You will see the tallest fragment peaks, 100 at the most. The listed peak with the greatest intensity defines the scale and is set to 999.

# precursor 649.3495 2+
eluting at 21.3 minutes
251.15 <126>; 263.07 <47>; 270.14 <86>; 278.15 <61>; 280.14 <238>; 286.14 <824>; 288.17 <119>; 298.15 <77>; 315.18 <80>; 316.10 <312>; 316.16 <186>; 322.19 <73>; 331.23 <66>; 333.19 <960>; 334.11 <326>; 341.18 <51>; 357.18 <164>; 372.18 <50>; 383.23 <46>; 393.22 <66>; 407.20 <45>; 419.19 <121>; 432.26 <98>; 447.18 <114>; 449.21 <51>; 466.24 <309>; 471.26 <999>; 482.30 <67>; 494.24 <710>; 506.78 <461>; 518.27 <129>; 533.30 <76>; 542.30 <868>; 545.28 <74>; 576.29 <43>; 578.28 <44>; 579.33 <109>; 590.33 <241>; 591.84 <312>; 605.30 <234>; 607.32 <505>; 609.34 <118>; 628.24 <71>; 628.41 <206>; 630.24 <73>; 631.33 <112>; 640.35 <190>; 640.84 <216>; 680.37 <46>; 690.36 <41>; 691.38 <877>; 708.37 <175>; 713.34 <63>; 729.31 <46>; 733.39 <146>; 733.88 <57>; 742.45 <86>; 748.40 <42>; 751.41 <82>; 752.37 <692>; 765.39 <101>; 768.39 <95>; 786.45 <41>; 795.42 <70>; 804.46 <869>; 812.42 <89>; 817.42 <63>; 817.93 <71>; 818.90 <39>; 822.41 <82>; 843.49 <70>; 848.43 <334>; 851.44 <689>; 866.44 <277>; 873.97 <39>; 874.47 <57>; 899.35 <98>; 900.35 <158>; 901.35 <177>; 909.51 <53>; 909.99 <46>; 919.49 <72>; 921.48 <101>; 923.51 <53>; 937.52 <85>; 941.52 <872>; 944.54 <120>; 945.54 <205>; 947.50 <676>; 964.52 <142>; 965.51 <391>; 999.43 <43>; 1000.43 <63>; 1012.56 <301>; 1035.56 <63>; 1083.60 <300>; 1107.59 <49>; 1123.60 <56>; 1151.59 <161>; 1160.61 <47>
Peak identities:
| m/z | ion |
|---|---|
| 251.15 | internal HI |
| 280.14 | internal AAH |
| 286.14 | b3+ |
| 315.18 | y2-H2O+ |
| 316.16 | y2-NH3+ |
| 322.19 | internal AHI |
| 333.19 | y2+ |
| 357.18 | b4+ |
| 393.22 | internal AAHI |
| 432.26 | y3+ |
| 466.24 | a5+ |
| 471.26 | y8++ |
| 494.24 | b5+ |
| 506.78 | y9++ |
| 542.30 | y10++ |
| 576.29 | b11++ |
| 579.33 | a6+ |
| 590.33 | y5+ |
| 591.84 | y11++ |
| 607.32 | b6+ |
| 640.35 | p-H2O++ |
| 640.84 | p-NH3++ |
| 680.37 | a7+ |
| 690.36 | b7-H2O+ |
| 691.38 | y6+ |
| 708.37 | b7+ |
| 765.39 | b8+ |
| 786.45 | y7-H2O+ |
| 804.46 | y7+ |
| 848.43 | b9-H2O+ |
| 866.44 | b9+ |
| 923.51 | y8-H2O+ |
| 937.52 | a10+ |
| 941.52 | y8+ |
| 947.50 | b10-H2O+ |
| 965.51 | b10+ |
| 1012.56 | y9+ |
| 1083.60 | y10+ |
| 1151.59 | b11+ |
Leading candidate: DVAAHITGTVWK
Reliability: 99%
Also possible: -
Modified residues: none
Elemental formula: C59H92N16O17
Calculated monoisotopic mass: 1296.6826 Da
Precursor mass error: +1.4 ppm
Observed mass: 1296.684 Da

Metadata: The specimen is from Myxococcus xanthus DK 1622. The protein sample was treated with trypsin for digestion. Spectra from Orbitrap Exploris 480, fragmentation method HCD.